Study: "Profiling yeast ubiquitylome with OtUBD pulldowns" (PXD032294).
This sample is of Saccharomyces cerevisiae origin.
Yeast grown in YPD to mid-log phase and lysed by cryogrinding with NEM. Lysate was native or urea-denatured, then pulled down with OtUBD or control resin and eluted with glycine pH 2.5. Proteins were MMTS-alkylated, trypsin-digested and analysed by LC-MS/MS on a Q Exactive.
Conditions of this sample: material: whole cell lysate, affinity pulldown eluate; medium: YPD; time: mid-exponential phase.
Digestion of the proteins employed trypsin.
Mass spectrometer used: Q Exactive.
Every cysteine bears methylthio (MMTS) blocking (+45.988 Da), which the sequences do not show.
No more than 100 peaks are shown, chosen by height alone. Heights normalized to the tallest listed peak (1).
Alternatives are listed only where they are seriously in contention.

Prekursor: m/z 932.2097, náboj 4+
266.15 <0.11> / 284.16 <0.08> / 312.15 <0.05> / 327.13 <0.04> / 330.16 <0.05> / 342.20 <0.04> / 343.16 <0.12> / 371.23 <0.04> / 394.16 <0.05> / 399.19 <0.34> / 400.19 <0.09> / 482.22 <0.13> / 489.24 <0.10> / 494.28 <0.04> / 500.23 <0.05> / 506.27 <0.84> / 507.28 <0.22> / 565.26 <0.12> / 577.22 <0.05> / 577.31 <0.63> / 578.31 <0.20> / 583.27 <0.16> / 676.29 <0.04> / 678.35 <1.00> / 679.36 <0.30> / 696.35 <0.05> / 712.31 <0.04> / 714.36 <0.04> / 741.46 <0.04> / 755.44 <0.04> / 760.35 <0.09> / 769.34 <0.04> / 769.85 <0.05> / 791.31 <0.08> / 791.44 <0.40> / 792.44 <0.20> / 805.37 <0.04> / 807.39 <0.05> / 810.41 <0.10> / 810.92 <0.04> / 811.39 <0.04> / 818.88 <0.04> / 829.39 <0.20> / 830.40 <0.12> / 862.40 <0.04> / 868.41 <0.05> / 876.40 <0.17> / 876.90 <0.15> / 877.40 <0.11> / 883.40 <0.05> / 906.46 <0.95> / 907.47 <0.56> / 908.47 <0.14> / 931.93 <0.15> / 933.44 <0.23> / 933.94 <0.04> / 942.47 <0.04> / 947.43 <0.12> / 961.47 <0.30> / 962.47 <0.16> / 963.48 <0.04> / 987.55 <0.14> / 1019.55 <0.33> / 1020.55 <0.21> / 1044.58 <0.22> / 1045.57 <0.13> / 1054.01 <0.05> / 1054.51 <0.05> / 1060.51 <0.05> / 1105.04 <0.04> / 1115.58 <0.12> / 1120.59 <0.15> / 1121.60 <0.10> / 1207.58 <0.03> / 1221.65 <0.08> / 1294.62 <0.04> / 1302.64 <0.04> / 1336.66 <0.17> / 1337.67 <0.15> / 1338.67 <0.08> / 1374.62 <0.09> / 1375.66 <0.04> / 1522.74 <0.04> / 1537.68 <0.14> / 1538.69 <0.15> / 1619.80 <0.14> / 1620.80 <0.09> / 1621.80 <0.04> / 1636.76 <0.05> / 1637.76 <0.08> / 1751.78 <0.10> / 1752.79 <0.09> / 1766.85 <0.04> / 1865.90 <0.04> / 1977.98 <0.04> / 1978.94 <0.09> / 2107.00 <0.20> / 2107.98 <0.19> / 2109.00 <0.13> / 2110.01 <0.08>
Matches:
1. VNEDSFLRPNDSYVDLLEPSVDTTIDITAPYAR, 99%
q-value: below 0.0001
From protein: Arrestin-related trafficking adapter 3 (ALY2, P47029)
Protein's organism: Saccharomyces cerevisiae
Order taken from the database: V1-E3, D4-L7, P9-S12, S20-V21, P30-R33
Marked peaks:
| m/z | ion |
|---|---|
| 506.27 | y4 |
| 577.31 | y5 |
| 678.35 | y6 |
| 791.44 | y7 |
| 906.46 | y8 |
| 1019.55 | y9 |
| 1120.59 | y10 |
| 1221.65 | y11 |
| 1336.66 | y12 |
| 1522.74 | y14 |
| 1619.80 | y15 |
| 810.41 | y15²⁺ |
| 343.16 | b3 |
| 805.37 | b7 |
| 961.47 | b8 |
| 1374.62 | b12 |
| 1537.68 | b13 |
| 769.34 | b13²⁺ |
| 1636.76 | b14 |
| 818.88 | b14²⁺ |
| 1751.78 | b15 |
| 876.40 | b15²⁺ |
| 1977.98 | b17 |
| 2107.00 | b18 |
| 1054.01 | b18²⁺ |
| 489.24 | y4-NH3 |
| 760.35 | b13-H2O²⁺ |
| 1294.62 | b23-H2O²⁺ |
| 266.15 | int PSV-H2O |
| 284.16 | int PSV |
| 312.15 | int TID-H2O |
| 327.13 | int PND |
| 330.16 | int TID |
| 342.20 | int DLL |
| 399.19 | int PSVD |
| 500.23 | int PSVDT |
| 577.22 | int PNDSY |
| 400.19 | int PSVD 13C |
| 507.28 | y4 13C |
| 578.31 | y5 13C |
| 679.36 | y6 13C |
| 769.85 | b13²⁺ 13C |
| 792.44 | y7 13C |
| 810.92 | y15²⁺ 13C |
| 876.90 | b15²⁺ 13C |
| 877.40 | b15²⁺ 13C2 |
| 907.47 | y8 13C |
| 908.47 | y8 13C2 |
| 962.47 | b8 13C |
| 963.48 | b8 13C2 |
| 1020.55 | y9 13C |
| 1054.51 | b18²⁺ 13C |
| 1121.60 | y10 13C |
| 1337.67 | y12 13C |
| 1338.67 | y12 13C2 |
| 1538.69 | b13 13C |
| 1620.80 | y15 13C |
| 1621.80 | y15 13C2 |
| 1637.76 | b14 13C |
| 1752.79 | b15 13C |